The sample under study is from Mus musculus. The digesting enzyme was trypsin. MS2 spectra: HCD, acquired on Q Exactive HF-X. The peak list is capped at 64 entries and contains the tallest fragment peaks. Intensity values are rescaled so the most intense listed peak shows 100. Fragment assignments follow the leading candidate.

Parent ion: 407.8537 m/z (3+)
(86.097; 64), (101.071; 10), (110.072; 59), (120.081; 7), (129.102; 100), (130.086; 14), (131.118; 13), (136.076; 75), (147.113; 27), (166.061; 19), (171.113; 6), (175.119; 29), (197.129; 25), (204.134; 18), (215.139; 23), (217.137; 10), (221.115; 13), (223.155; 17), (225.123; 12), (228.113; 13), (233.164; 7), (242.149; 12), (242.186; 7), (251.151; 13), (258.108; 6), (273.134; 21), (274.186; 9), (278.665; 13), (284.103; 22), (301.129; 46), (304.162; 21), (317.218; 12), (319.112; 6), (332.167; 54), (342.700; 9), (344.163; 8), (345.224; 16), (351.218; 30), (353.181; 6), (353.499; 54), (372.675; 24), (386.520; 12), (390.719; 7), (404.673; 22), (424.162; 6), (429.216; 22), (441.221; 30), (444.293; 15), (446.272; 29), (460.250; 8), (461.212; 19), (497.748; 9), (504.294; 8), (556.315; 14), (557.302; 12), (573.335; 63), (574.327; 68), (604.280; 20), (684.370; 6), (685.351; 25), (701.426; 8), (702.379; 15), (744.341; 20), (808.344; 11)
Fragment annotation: 136.076 (imm Y), 86.097 (imm L/I), 110.072 (imm H), 353.499 (y8 3+), 301.129 (b2), 441.221 (y3), 175.119 (y1), 372.675 (y6-CH4SO 2+), 429.216 (y7-CH4SO 2+), 404.673 (y6 2+), 273.134 (a2), 304.162 (y2), 744.341 (y6-CH4SO), 604.280 (y4), 461.212 (y7 2+), 221.115 (y3 2+), 386.520 (prec-CH4SO 3+), 808.344 (y6)
Peptide call: YHLGM[Oxidation]YHER (0.99)
Mods: oxidation on M5; Calculated monoisotopic mass: 1220.5397 Da; Backbone bonds with an ion: 7 of 8; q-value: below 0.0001; Source protein: 2-oxoglutarate dehydrogenase-like, mitochondrial (Ogdhl, E9Q7L0); Location: 355-363; Protein's organism: Mus musculus; Residues whose order the peaks leave open: G4-M5